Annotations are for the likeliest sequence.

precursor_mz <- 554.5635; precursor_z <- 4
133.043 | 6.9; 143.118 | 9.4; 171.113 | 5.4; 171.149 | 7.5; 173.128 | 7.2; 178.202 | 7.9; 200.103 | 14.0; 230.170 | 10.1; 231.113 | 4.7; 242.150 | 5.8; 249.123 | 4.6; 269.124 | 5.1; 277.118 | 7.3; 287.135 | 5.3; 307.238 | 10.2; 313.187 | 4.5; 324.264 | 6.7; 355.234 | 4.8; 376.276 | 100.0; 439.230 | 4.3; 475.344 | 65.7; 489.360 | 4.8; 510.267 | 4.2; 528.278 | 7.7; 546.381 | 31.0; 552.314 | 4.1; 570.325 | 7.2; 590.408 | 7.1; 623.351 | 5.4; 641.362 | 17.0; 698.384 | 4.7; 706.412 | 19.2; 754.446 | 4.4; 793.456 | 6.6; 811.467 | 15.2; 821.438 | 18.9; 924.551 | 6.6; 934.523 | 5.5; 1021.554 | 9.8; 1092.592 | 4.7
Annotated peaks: 376.28 (y1) | 475.34 (y2) | 546.38 (y3) | 706.41 (y4) | 821.44 (y5) | 934.52 (y6) | 1021.55 (y7) | 1092.59 (y8) | 171.11 (b2) | 355.23 (b4) | 570.33 (b6) | 641.36 (b7) | 754.45 (b8) | 811.47 (b9) | 924.55 (b10) | 552.31 (b6-H2O) | 623.35 (b7-H2O) | 793.46 (b9-H2O) | 143.12 (a2) | 200.10 (internal QA) | 242.15 (internal GIA) | 269.12 (internal ASQ-H2O) | 287.14 (internal ASQ) | 313.19 (internal QAL) | 133.04 (imm C(cam)) | 230.17 (intact tag)
ID: IGIASQALGIAQASLDC(+57.02)AVK(+229.16) (confidence 99%)
Modifications: carbamidomethylation on C17 and a TMT 6/10/11-plex tag on K20
Formula: C93[13C]4H168N25[15N]O30S
Theoretical neutral mass: 2214.2245 Da
Mass error: +0.2 ppm
Matched intensity: 82%
Bond coverage: 15 of 19
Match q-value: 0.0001
Protein: Short-chain specific acyl-CoA dehydrogenase, mitochondrial (Acads, Q07417)
Protein's organism: Mus musculus

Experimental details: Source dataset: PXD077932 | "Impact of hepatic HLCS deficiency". Sample species: Mus musculus. The sample: run type: fraction series; material: liver; genotype: Hlcs floxed; time: 24 h fasted; tmt mix: eGFP-injected control and iCre-injected Hlcs liver knockout; fraction: 9. Enzyme used for proteolysis: trypsin. Precursors were fragmented using HCD; instrument: Orbitrap Fusion Lumos.